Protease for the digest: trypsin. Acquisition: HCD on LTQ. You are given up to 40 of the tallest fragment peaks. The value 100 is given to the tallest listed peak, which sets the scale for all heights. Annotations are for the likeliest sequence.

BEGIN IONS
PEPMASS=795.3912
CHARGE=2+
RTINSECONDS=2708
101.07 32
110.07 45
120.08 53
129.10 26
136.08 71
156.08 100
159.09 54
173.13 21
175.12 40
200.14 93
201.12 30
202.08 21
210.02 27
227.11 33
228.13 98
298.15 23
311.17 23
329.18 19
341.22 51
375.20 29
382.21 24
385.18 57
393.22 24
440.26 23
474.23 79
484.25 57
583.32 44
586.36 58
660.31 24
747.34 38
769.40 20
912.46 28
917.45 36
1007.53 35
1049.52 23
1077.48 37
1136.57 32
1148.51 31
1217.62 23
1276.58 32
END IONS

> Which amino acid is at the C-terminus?
Residue: arginine (R).

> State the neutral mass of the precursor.
Evaluating 2 × (m/z − 1.00728) gives 1588.768 Da.

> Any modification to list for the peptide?
Yes, namely carbamidomethylation on C7.

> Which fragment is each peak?
imm W = 159.09; a2 = 173.13; y1 = 175.12; b2 = 201.12; int SIGA = 329.18; y4 = 474.23; int LSWP = 484.25; y5 = 660.31; y6 = 747.34; b10-H2O = 912.46; y8 = 917.45; y9 = 1077.48; y10 = 1148.51; y12 = 1276.58

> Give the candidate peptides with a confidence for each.
LSIGAAC(+57.02)GLSWPSDR
Chance of being right: 99%
Other possibilities: nothing close

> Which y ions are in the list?
y1, y4, y5, y6, y8, y9, y10 and y12.

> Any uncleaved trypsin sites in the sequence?
Count: 0.